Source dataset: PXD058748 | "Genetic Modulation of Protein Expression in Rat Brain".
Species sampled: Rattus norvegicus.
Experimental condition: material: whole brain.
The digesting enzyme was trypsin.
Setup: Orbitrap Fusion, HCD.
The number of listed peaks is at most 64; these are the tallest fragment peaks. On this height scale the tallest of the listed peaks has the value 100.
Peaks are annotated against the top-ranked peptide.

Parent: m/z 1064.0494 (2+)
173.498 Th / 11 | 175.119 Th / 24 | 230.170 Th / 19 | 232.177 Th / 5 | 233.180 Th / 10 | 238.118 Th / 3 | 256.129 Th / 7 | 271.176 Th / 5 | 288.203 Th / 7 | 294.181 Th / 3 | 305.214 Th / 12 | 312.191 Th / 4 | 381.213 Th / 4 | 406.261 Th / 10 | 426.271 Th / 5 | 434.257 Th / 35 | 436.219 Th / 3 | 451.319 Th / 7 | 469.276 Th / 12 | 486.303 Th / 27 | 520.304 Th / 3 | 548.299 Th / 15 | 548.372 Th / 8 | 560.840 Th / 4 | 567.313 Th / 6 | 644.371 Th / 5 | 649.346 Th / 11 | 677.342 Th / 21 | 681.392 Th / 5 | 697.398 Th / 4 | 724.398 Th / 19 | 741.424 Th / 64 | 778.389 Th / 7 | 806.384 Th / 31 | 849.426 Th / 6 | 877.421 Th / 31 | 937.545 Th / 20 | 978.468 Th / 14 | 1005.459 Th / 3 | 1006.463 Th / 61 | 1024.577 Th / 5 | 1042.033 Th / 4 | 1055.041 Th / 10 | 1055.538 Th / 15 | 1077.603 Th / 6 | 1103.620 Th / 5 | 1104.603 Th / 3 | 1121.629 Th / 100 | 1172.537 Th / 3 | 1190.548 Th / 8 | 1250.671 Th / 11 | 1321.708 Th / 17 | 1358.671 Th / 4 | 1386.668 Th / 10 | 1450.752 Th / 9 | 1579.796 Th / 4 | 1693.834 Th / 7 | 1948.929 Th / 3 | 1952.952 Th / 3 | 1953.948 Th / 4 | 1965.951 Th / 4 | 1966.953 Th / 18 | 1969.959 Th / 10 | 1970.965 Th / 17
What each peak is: y11 (1121.629), y7 (741.424), b6 (1006.463), b1 (434.257), b4 (806.384), b5 (877.421), y4 (486.303), y1 (175.119), b3 (677.342), y9 (937.545), y7-NH3 (724.398), y13 (1321.708), prec-NH3++ (1055.538), b2 (548.299), a6 (978.468), y9++ (469.276), tag ion (305.214), y12 (1250.671), a3 (649.346), a1 (406.261), prec-H2O++ (1055.041), b10 (1386.668), y14 (1450.752), b8 (1190.548), y16 (1693.834), a4 (778.389), int PGT (256.129), y2 (288.203), a5 (849.426), int PGTPTL (567.313), y11-H2O (1103.620), y6 (644.371), y10 (1024.577), y2-NH3 (271.176), a10 (1358.671), int PSPV (381.213), y15 (1579.796), int PTL (312.191), int PVP (294.181), b8-H2O (1172.537), int PGT-H2O (238.118), a2 (520.304), y11-NH3 (1104.603)
Proposed peptide: [TMTpro]-ENEEAEPSPVPGTPTLR (99%)
Modified residues: a TMTpro tag on the N-terminus | Formula: C85[13C]7H148N22[15N]2O33 | Mass error: +1.2 ppm | Bonds covered: 13 of 16 | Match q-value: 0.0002 | Organism: Rattus norvegicus | Measured neutral mass: 2126.084 Da